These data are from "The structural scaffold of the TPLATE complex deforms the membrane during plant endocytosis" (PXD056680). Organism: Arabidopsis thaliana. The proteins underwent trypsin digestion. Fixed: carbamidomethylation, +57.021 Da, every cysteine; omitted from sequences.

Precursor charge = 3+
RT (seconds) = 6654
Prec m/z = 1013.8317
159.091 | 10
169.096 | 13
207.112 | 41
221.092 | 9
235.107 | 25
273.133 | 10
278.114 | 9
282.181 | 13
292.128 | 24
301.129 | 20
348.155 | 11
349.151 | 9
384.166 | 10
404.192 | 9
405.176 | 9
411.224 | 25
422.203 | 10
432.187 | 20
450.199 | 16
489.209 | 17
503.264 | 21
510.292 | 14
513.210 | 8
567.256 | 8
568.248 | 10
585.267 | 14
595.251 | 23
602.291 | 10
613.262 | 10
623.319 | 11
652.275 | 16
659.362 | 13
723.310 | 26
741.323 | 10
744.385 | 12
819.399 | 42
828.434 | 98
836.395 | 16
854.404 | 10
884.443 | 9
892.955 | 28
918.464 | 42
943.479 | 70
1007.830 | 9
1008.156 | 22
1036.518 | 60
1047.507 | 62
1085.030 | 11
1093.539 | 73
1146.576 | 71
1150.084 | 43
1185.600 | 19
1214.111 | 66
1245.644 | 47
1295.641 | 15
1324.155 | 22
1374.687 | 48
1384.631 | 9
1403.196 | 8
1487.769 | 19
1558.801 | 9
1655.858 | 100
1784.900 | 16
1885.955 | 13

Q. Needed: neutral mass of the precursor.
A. The calculation (m/z − 1.00728) × 3 returns 3038.473 Da.

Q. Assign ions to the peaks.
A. y4 503.264; y5 +R 659.362; y6 +C 819.399; y7 +V 918.464; y8 +E 1047.507; y9 +V 1146.576; y10 +V 1245.644; y10++ 623.319; y11 +E 1374.687; y12 +L 1487.769; y12++ 744.385; y13 +A 1558.801; y14 +P 1655.858; y14++ 828.434; y15 +E 1784.900; y15++ 892.955; y16 +T 1885.955; y16++ 943.479; y17++ +W 1036.518; y18++ +N 1093.539; y19++ +L 1150.084; y20++ +A 1185.600; y21++ +G 1214.111; y22++ +Y 1295.641; y23++ +G 1324.155; y25++ +GT 1403.196; b2 +AY 235.107; b3 +G 292.128; b5 +TG 450.199; b6 +Y 613.262; b8 +GA 741.323; b9 +L 854.404; y15-NH3++ 884.443; y18-NH3++ 1085.030; b5-H2O 432.187; b6-H2O 595.251; b7-H2O 652.275; b8-H2O 723.310; b9-H2O 836.395; a2 207.112; a5 422.203; a6 585.267; precursor-H2O+++ 1007.830; precursor-NH3+++ 1008.156; int PA 169.096; int YG 221.092; int NW-CO 273.133; int GYG 278.114; int PAL 282.181; int NW 301.129; int GYGA 349.151; int EPAL 411.224; int PALEV 510.292; immonium W 159.091

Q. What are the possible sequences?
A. AYGTGYGALNWTEPALEVVEVCRPCVK [99%]